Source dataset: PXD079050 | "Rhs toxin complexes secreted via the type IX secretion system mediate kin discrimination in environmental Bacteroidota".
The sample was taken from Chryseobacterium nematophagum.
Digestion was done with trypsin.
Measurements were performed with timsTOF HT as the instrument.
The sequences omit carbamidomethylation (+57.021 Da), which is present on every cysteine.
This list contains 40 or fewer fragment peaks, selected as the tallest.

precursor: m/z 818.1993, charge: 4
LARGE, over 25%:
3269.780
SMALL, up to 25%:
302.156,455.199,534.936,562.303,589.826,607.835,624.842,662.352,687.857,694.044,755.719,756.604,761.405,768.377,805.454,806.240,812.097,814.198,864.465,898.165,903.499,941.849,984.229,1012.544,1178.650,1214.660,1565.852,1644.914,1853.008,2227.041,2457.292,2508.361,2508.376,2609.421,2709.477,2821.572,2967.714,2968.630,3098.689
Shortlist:
- GLMFLVTEDLKVAVSTHHIPVAHIAENISK - high
Modifications: none | Precursor error: +1.2 ppm | Explained intensity: 67% | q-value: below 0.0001 | Source protein: 4-hydroxythreonine-4-phosphate dehydrogenase PdxA (pdxA, A0A3M7TJ93) | Location: 152-181 | Species: Chryseobacterium nematophagum | Observed mass: 3268.768 Da | Order taken from the database: G1-M3, V6-T7, E8-A13, V14-T16, H17-I19, P20-I24, A25-K30
Peak identities:
- y11, 1178.650
- y11 2+, 589.826
- y14, 1565.852
- y17, 1853.008
- y23, 2508.361
- y25 3+, 903.499
- y26, 2821.572
- y27, 2968.630
- b3, 302.156
- b5, 562.303
- b24, 2609.421
- parent, 3269.780